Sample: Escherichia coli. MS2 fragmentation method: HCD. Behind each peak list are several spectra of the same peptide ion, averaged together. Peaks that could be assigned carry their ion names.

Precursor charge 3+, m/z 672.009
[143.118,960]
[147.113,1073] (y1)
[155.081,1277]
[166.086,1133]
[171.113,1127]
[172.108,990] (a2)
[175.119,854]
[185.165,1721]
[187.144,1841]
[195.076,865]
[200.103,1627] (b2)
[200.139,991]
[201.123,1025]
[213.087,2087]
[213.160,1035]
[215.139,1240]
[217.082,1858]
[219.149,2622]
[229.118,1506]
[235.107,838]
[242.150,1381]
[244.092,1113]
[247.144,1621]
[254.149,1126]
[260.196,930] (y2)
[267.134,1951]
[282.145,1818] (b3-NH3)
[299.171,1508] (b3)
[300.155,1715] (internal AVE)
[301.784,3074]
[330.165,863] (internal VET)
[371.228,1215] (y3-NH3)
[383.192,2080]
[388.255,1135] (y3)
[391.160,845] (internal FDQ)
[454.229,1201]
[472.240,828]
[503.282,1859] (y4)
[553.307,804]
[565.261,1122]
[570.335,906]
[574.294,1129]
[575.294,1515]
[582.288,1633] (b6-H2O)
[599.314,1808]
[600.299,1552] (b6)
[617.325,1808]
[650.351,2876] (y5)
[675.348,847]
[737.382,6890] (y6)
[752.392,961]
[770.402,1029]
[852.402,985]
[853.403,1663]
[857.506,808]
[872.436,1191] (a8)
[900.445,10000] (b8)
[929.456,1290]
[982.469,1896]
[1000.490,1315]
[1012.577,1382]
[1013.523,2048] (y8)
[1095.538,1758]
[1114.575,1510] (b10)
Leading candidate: QAVETAK[Carbamyl]ETLYSFDQLK, 99%
Modified residues: carbamylation on K7 | Share of listed intensity explained: 42% | Bond coverage: 12 of 16 | Residues the ladder does not order: Q1-A2, E4-A6, K7-E8